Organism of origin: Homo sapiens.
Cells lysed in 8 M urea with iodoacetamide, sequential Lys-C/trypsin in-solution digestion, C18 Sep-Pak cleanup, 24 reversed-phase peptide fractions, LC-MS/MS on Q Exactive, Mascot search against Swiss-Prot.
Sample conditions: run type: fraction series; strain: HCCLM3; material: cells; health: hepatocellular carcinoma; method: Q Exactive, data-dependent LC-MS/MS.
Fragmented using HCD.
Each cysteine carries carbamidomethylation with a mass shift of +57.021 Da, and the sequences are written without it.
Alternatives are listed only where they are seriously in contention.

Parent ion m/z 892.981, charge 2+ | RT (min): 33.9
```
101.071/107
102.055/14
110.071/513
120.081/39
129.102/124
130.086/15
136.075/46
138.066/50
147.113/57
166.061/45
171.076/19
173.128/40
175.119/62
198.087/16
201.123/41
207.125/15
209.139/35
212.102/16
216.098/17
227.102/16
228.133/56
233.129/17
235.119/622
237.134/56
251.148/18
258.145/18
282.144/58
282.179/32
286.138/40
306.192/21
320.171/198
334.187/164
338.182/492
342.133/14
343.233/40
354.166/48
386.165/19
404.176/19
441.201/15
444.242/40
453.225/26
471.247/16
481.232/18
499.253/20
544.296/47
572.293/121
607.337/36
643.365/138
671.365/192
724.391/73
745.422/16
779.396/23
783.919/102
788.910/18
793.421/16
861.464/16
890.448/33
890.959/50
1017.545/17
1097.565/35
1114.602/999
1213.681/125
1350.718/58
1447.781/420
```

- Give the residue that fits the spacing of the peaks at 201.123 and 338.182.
  The difference is 137.059, which corresponds to histidine (H), residue mass 137.059.

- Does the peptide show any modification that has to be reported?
  Negative.

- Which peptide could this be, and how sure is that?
  SLHPHVPGVTNLQVMR (99%)

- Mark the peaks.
  101.07 = imm. Q | 110.07 = imm. H | 173.13 = a2 | 175.12 = y1 | 198.09 = internal-TN-H2O | 201.12 = b2 | 207.13 = internal-HP-CO | 209.14 = internal-HV-CO | 216.10 = internal-TN | 228.13 = internal-NL | 235.12 = internal-HP | 237.13 = internal-HV | 251.15 = internal-LH | 258.15 = internal-GVT | 320.17 = b3-H2O | 334.19 = internal-PHV | 338.18 = b3 | 471.25 = internal-HPHV | 544.30 = a5 | 572.29 = b5 | 607.34 = y11++ | 643.37 = a6 | 671.37 = b6 | 724.39 = y13++ | 783.92 = y14-H2O++ | 861.46 = y7 | 1017.55 = y9 | 1097.57 = y10-NH3 | 1114.60 = y10 | 1213.68 = y11 | 1350.72 = y12 | 1447.78 = y13

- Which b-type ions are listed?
  b2, b3, b5 and b6.

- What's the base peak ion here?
  Assignment for m/z 1114.602: y10, i.e. the last 10 residues (PGVTNLQVMR), charge 1+.